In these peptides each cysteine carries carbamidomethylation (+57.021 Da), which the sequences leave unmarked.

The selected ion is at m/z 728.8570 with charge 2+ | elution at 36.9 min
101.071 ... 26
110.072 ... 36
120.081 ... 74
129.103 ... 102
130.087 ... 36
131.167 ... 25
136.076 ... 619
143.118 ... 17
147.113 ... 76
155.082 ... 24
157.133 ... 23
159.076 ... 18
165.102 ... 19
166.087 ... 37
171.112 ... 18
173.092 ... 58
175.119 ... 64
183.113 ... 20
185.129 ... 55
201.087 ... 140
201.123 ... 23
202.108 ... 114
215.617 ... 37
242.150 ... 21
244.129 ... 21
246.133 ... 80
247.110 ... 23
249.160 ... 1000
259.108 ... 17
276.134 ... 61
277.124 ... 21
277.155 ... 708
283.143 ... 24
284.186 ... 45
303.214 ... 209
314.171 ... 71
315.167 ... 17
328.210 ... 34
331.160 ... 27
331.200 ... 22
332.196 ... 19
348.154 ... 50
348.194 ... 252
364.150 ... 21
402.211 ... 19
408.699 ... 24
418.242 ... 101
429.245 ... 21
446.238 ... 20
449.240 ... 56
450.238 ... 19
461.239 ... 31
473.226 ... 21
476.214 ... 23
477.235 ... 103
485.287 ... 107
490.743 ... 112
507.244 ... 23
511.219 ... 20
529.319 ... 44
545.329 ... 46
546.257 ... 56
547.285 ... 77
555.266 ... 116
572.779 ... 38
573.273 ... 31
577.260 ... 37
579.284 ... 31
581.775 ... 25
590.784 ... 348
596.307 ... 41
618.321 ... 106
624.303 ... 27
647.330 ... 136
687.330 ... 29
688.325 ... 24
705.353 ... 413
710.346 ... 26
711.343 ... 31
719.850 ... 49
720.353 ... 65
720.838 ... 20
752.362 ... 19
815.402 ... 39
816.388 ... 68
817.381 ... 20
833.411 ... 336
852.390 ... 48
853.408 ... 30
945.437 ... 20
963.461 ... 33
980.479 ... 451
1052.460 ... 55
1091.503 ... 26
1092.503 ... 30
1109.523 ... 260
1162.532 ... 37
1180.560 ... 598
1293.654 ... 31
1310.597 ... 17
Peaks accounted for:
y1 +K	147.113
y2 +R	303.214
y3 +D	418.242
y4 +E	547.285
y5 +A	618.321
y6 +S	705.353
y7 +Q	833.411
y8 +F	980.479
y8++	490.743
y9 +E	1109.523
y9++	555.266
y10 +A	1180.560
y10++	590.784
y11 +L	1293.654
y11++	647.330
b2 +YL	277.155
b3 +A	348.194
b4 +E	477.235
b5 +F	624.303
b6 +Q	752.362
b11	1310.597
y1-H2O	129.103
y1-NH3	130.087
y6-NH3	688.325
y7-H2O	815.402
y7-NH3	816.388
y7-NH3++	408.699
y8-NH3	963.461
y9-H2O	1091.503
y9-NH3	1092.503
y9-H2O++	546.257
y10-H2O++	581.775
a2	249.160
a4	449.240
a5	596.307
parent-H2O++	719.850
LA-CO internal	157.133
SA internal	159.076
AE-CO internal	173.092
LA internal	185.129
AE internal	201.087
FQ internal	276.134
LAE internal	314.171
AEF internal	348.154
LAEF internal	461.239
AEFQ internal	476.214
Imm-Q	101.071
Imm-F	120.081
Imm-Y	136.076
parent-H2O++ iso1	720.353
Best hit: YLAEFQSAEDRK [0.99]
PTMs: none | Molecular formula: C64H97N17O22 | Theoretical neutral mass: 1455.6994 Da | Intensity explained: 82% | Protein: 14-3-3-like protein (1433:1, D7FN58) | Order not shown by the fragments: none

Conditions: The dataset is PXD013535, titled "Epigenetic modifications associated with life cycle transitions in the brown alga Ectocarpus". The origin of the sample is Ectocarpus siliculosus. The proteins underwent trypsin digestion. Note that the data were acquired on Q Exactive HF-X with HCD fragmentation.